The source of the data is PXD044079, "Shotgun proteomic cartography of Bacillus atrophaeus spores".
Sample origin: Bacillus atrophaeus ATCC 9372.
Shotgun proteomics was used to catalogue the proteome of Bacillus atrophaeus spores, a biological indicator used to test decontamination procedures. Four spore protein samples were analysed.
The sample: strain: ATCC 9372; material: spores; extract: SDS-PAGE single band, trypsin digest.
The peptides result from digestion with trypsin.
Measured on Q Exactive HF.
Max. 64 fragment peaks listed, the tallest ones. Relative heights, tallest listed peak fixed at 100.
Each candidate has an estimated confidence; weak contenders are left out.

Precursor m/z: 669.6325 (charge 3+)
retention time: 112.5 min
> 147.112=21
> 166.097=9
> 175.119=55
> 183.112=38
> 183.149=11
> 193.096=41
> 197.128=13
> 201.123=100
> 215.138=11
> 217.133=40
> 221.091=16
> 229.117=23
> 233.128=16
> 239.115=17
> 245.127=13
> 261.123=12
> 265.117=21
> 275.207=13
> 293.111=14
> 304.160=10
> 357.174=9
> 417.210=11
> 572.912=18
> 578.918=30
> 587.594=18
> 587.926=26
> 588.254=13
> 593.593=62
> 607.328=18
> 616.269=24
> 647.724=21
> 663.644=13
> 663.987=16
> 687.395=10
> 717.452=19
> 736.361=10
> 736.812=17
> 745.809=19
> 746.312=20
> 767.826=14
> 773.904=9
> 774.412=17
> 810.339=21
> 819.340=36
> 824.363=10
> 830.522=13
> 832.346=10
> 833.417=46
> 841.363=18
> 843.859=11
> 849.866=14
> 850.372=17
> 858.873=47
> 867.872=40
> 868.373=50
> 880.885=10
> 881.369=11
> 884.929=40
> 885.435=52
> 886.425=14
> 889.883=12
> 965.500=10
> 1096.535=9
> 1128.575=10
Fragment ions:
mz,ion
175.119,y1 +R
304.160,y2 +E
607.328,y5 +GFV
736.361,y6 +E
833.417,y7 +P
417.210,y7++
767.826,y14++
841.363,y15++ +F
889.883,y16++ +P
593.593,y16+++
229.117,b2 +EV
832.346,y15-H2O++
880.885,y16-H2O++
881.369,y16-NH3++
201.123,a2
Interpretation: EVPFGSDGVFTPEGFVER + a calcium ion in place of two protons (+37.947 Da) (site open)
Estimated confidence: weak
Competing matches: none close
Observed mass: 2005.876 Da